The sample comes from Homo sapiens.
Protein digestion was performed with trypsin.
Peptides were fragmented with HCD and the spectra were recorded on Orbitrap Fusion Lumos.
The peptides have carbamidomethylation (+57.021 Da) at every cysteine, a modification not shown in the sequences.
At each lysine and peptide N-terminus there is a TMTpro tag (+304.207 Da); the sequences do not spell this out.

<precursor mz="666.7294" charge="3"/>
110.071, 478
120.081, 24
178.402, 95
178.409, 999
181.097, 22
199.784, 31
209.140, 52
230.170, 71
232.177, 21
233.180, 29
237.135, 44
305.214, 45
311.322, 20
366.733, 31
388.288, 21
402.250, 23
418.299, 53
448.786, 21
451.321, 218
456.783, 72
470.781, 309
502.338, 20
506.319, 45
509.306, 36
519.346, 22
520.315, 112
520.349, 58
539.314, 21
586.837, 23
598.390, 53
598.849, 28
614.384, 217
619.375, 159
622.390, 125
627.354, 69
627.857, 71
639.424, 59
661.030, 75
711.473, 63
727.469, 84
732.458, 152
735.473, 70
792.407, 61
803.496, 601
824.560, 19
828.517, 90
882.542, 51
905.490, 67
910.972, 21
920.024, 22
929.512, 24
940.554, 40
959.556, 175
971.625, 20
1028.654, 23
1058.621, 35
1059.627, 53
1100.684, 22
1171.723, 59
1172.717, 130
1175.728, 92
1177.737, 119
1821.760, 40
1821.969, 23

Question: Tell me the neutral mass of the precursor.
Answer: Subtract 1.00728 from the m/z and multiply the result by 3: 1997.166 Da.

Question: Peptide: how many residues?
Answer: Peptide length = 12 residues.

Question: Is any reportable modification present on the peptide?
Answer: No, none.

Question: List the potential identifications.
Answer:
#1 LSNLAHVMTLYK (99%)

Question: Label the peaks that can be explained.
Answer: b5 at 803.496, imm. H at 110.071, b6++ at 470.781, y1 at 451.321, y2 at 614.384, y5 at 959.556, b3 at 619.375, b4 at 732.458, b7++ at 520.315, y4 at 828.517, y3 at 727.469, b9-H2O++ isotope at 627.857, b9-H2O++ at 627.354, b1 at 418.299, internal-HV-CO at 209.140, tag ion at 305.214, internal-HV at 237.135, b6 at 940.554, y6 at 1058.621

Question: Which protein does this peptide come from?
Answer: Protein furry homolog (FRY, Q5TBA9), residues 2182 to 2193.

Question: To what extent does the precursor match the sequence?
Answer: Taking 666.7282 as the calculated m/z, the error equals +1.7 ppm.